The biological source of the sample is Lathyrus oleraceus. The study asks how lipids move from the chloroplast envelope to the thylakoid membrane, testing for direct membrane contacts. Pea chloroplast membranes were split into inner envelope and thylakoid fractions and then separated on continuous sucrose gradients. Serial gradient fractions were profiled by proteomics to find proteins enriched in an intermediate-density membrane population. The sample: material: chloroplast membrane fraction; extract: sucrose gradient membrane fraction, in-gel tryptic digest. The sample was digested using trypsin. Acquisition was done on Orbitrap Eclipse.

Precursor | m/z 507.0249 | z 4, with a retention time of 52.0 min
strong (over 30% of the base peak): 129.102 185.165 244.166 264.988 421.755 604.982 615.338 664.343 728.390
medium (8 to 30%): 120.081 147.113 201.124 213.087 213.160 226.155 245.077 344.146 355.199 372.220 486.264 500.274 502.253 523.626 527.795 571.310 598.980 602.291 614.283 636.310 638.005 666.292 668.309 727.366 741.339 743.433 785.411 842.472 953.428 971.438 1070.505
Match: LVEDIKGESPDVKIEEPK (0.99)
Chemical formula: C89H149N21O32
Precursor error: +1.4 ppm
Matched intensity: 72%
Bonds covered: 13 of 17
Measured neutral mass: 2024.070 Da
Peak labels:
| m/z | ion |
|---|---|
| 129.10 | y1-H2O |
| 147.11 | y1 |
| 185.17 | a2 |
| 213.09 | internal-PD |
| 213.16 | b2 |
| 226.16 | y2-H2O |
| 244.17 | y2 |
| 245.08 | internal-ED |
| 344.15 | internal-VED |
| 355.20 | y3-H2O |
| 372.22 | y6^2 |
| 421.76 | y7^2 |
| 500.27 | internal-KIEE |
| 502.25 | y4 |
| 523.63 | y14^3 |
| 527.80 | y9^2 |
| 571.31 | y10^2 |
| 604.98 | y16^3 |
| 615.34 | y5 |
| 638.01 | y17^3 |
| 664.34 | y12^2 |
| 728.39 | y13^2 |
| 743.43 | y6 |